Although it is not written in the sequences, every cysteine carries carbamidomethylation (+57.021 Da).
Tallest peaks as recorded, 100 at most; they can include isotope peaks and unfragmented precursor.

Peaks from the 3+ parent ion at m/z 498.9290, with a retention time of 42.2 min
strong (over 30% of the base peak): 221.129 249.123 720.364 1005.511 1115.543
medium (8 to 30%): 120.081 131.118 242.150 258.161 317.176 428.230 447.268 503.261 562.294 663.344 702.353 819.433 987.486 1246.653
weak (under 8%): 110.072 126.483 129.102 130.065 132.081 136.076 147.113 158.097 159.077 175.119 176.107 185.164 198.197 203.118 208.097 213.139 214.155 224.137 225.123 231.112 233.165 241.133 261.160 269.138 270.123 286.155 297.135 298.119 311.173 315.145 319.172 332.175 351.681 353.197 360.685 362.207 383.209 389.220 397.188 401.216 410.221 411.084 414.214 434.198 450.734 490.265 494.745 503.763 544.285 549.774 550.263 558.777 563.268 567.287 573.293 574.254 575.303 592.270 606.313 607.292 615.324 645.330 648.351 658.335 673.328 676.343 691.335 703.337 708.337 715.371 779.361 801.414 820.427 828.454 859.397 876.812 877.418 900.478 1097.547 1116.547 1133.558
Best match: TFIQWVGTDGSRK (near certain)
Formula: C67H103N19O20
Error: +1.7 ppm
Matched intensity: 73%
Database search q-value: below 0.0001
Species: Sordaria macrospora
Measured neutral mass: 1493.765 Da
Residues whose order the peaks leave open: T1-F2, G10-R12
Peak labels: a_2 (221.129) | y_7 (720.364) | y_9 (1005.511) | b_2 (249.123) | F immonium (120.081) | y_8 (819.433) | int. IQ (242.150) | y_4 (447.268) | y_11 (1246.653) | y_5 (562.294) | y_9++ (503.261) | y_6 (663.344) | y_7-H2O (702.353) | int. WV-CO (258.161) | int. IQW (428.230) | y_10-NH3++ (558.777) | int. FI-CO (233.165) | y_8++ (410.221) | y_10++ (567.287) | y_7++ (360.685) | int. QW (315.145) | b_5 (676.343) | b_3 (362.207) | y_1-H2O (129.102) | int. WV (286.155) | b_4 (490.265) | int. FIQ (389.220) | y_7-H2O++ (351.681) | y_7-NH3 (703.337) | y_4++ (224.137) | y_9-NH3++ (494.745) | b_5-H2O (658.335) | y_6++ (332.175) | int. QWV (414.214) | int. FI (261.160) | y_1 (147.113) | y_8-H2O++ (401.216) | int. IQ-CO (214.155) | b_2-H2O (231.112) | y_9++ 13C (503.763) | y_6-H2O (645.330) | a_5 (648.351) | y_5-H2O (544.285) | int. GT (159.077)

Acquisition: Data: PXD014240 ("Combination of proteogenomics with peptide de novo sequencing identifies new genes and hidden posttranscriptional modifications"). The sample derives from Sordaria macrospora. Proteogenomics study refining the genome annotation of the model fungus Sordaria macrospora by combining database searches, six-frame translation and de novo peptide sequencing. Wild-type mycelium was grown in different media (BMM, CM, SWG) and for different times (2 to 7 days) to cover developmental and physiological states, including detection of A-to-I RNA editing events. Protein cleavage by trypsin.